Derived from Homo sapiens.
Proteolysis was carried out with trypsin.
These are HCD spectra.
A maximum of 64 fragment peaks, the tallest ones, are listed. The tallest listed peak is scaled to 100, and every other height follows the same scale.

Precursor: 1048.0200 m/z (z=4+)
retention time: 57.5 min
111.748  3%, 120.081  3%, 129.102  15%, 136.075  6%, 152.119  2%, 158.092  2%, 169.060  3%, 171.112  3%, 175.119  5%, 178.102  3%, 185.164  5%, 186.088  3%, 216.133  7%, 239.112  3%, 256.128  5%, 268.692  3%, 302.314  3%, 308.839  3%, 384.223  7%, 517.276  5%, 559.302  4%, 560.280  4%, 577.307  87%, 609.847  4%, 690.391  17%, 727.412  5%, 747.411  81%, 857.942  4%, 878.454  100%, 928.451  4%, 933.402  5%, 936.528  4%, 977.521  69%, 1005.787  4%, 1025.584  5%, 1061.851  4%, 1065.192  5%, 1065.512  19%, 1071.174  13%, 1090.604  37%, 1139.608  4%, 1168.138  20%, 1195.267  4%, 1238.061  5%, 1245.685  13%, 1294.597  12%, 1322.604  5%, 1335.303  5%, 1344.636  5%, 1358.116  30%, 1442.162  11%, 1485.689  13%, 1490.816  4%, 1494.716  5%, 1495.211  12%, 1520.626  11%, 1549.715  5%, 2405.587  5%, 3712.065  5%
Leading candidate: GQEDASPDRFSNTDYAVGYMLRLGAPASKLVMGIPTFGR via the M+1 peak (confidence 90%)
Elemental formula: C184H287N51O57S2
Explained intensity: 75%
Measured neutral mass: 4188.051 Da (M+1 peak)
Order not fixed by the main ion series: G1-Q2, E3-D14, Y15-V17, G18-G24, P26-A27, P35-G38
Peaks accounted for:
111.748  3% (unassigned), 120.081  3% (imm(F)), 129.102  15% (unassigned), 136.075  6% (imm(Y)), 152.119  2% (unassigned), 158.092  2% (a2), 169.060  3% (b2-NH3), 171.112  3% (int. AV), 175.119  5% (y1), 178.102  3% (unassigned), 185.164  5% (unassigned), 186.088  3% (b2), 216.133  7% (int. SK), 239.112  3% (unassigned), 256.128  5% (int. ASP), 268.692  3% (unassigned), 302.314  3% (unassigned), 308.839  3% (unassigned), 384.223  7% (int. PASK), 517.276  5% (unassigned), 559.302  4% (y5-H2O), 560.280  4% (y5-NH3), 577.307  87% (y5), 609.847  4% (y11^2+), 690.391  17% (y6), 727.412  5% (unassigned), 747.411  81% (y7), 857.942  4% (unassigned), 878.454  100% (y8), 928.451  4% (unassigned), 933.402  5% (unassigned), 936.528  4% (unassigned), 977.521  69% (y9), 1005.787  4% (unassigned), 1025.584  5% (unassigned), 1061.851  4% (unassigned), 1065.192  5% (unassigned), 1065.512  19% (unassigned), 1071.174  13% (b30^3+), 1090.604  37% (y10), 1139.608  4% (unassigned), 1168.138  20% (y22^2+), 1195.267  4% (unassigned), 1238.061  5% (unassigned), 1245.685  13% (unassigned), 1294.597  12% (unassigned), 1322.604  5% (b24^2+), 1335.303  5% (unassigned), 1344.636  5% (unassigned), 1358.116  30% (b25^2+), 1442.162  11% (b27^2+), 1485.689  13% (b28^2+), 1490.816  4% (unassigned), 1494.716  5% (unassigned), 1495.211  12% (unassigned), 1520.626  11% (b14), 1549.715  5% (b29^2+), 2405.587  5% (unassigned), 3712.065  5% (unassigned)